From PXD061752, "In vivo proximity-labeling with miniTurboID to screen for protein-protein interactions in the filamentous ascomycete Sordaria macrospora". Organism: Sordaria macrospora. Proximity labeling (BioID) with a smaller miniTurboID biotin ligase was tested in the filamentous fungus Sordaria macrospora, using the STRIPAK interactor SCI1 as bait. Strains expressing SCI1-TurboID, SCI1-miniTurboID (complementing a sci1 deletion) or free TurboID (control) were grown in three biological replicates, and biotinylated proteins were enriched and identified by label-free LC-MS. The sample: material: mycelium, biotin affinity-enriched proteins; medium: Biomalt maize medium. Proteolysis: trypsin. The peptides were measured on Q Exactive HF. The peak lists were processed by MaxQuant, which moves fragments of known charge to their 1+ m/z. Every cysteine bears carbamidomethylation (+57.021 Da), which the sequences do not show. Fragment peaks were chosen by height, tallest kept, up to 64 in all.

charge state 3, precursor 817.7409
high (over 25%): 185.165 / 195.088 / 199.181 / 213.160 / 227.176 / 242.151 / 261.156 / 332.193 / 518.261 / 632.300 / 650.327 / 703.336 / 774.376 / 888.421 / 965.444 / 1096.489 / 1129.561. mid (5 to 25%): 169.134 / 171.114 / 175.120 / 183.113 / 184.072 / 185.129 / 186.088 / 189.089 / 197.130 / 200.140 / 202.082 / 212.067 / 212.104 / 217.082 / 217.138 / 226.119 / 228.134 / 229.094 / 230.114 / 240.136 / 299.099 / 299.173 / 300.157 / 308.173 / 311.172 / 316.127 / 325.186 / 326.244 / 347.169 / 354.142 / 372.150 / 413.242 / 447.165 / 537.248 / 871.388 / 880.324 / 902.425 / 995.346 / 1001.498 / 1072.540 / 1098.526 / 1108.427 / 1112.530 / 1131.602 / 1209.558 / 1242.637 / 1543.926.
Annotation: 1129.56 y12, 888.42 y9, 199.18 internal LI-CO, 703.34 y7, 332.19 y3, 1096.49 b10, 632.30 y6, 774.38 y8, 965.44 b9, 227.18 internal LI, 261.16 y2, 650.33 b6, 242.15 internal IGA, 195.09 b2, 518.26 y5, 1242.64 y13, 1001.50 y10, 228.13 internal NI, 200.14 internal NI-CO, 871.39 y9-NH3, 537.25 b5, 308.17 b3, 185.13 internal AI, 171.11 internal IG, 212.10 b4++, 316.13 internal SNN, 372.15 internal ANGE, 1112.53 y12-NH3, 186.09 internal NA, 447.17 internal SNNM, 299.17 internal AIN, 202.08 internal SN, 184.07 internal SN-H2O, 229.09 internal NN, 1072.54 y11
Leading candidate: GHLDNISNNMLIGAINAANGEANK
Estimated probability: 99%
Formula: C101H167N33O36S; Monoisotopic mass: 2450.1972 Da; Precursor error: +1.5 ppm; Intensity explained: 70%; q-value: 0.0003; Taxon: Sordaria macrospora